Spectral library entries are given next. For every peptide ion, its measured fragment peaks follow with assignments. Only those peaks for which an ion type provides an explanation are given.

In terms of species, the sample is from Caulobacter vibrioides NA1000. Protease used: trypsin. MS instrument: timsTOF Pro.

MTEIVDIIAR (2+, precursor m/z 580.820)
(215.08,8) "b2-H2O", (233.09,2) "b2", (246.16,2) "y2"
(328.19,5) "internal IVD", (342.21,3) "y3-NH3", (344.13,29) "b3-H2O"
(344.18,4) "internal TEI", (359.24,6) "y3", (362.14,17) "b3"
(447.22,6) "a4", (457.21,3) "b4-H2O", (472.33,29) "y4"
(475.22,6) "b4", (574.29,3) "b5", (587.35,62) "y5"
(669.40,1) "y6-NH3", (686.42,100) "y6", (799.50,55) "y7"
(910.54,3) "y8-H2O", (928.54,20) "y8", (1011.58,5) "y9-H2O"
(1029.59,21) "y9"
ID confidence: 0.99

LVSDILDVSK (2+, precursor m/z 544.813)
(282.18,3) "b3-H2O", (298.14,2) "internal SDI-H2O", (316.15,2) "internal SDI"
(333.22,14) "y3", (448.25,9) "y4", (535.81,4) "precursor-H2O^2+"
(561.32,13) "y5", (623.38,2) "b6-H2O", (674.41,15) "y6"
(789.44,11) "y7", (876.47,100) "y8", (957.52,10) "y9-H2O"
(975.54,6) "y9"
ID confidence: 0.99

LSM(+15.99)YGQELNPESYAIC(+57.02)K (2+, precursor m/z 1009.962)
(289.13,1) "y2-H2O", (307.14,4) "y2", (330.15,6) "b3-H2O"
(491.26,4) "y4", (568.25,2) "b5", (654.32,2) "y5"
(696.30,1) "b6", (741.37,6) "y6", (825.36,2) "b7"
(909.91,3) "y15^2+", (938.43,4) "b8", (949.45,1) "y8-H2O"
(967.45,8) "y8", (1035.45,2) "b9-NH3", (1052.47,13) "b9"
(1081.50,3) "y9", (1085.53,1) "b10-CH4SO", (2018.92,100) "precursor"
ID confidence: 0.99

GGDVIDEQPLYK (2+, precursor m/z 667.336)
(230.08,28) "b3", (301.15,28) "a4", (310.18,8) "y2"
(329.15,44) "b4", (373.13,5) "internal DEQ", (374.21,3) "internal PLY"
(414.24,8) "a5", (423.26,2) "y3", (424.22,1) "b5-H2O"
(442.23,10) "b5", (470.19,5) "internal DEQP", (502.30,4) "y4-H2O"
(503.26,4) "y8^2+", (520.31,63) "y4", (557.26,2) "b6"
(648.37,15) "y5", (759.39,5) "y6-H2O", (777.42,26) "y6"
(814.36,3) "b8", (874.42,5) "y7-H2O", (892.44,100) "y7"
(911.42,2) "b9", (987.52,3) "y8-H2O", (988.51,2) "y8-NH3"
(1005.53,77) "y8", (1104.59,2) "y9"
ID confidence: 0.99